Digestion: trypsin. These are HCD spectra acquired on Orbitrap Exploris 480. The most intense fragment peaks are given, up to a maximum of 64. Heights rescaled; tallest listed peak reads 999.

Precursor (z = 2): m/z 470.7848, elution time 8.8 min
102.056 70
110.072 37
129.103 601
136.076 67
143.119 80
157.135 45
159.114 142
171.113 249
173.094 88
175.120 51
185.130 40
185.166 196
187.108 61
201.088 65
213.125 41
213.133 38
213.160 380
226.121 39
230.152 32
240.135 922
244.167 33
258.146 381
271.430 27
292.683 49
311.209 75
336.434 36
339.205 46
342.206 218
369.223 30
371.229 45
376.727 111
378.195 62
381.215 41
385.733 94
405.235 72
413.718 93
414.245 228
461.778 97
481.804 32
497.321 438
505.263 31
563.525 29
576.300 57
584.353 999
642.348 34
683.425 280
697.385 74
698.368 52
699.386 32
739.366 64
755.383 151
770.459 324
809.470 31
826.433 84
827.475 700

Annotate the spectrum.
y2 (244.167) | y4 (497.321) | y5 (584.353) | y5^2 (292.683) | y6 (683.425) | y7 (770.459) | y7^2 (385.733) | y8 (827.475) | y8^2 (414.245) | b2 (171.113) | b3 (258.146) | y1-18 (129.103) | y7-18^2 (376.727) | y8-18 (809.470) | y8-18^2 (405.235) | b3-18 (240.135) | b4-18 (339.205) | a2 (143.119) | a3 (230.152) | prec-18^2 (461.778) | int(SV-28) (159.114) | int(SV) (187.108)

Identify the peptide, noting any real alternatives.
LGSVSPRPK - 0.99

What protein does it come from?
Stage 0 sporulation protein A homolog (SAMN02745219_02223, A0A1M6I6U1, Desulfofundulus thermosubterraneus), residues 73 to 81.

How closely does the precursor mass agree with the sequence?
Using the theoretical m/z of 470.7824, one obtains an error of +5.2 ppm.

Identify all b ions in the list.
b2 and b3.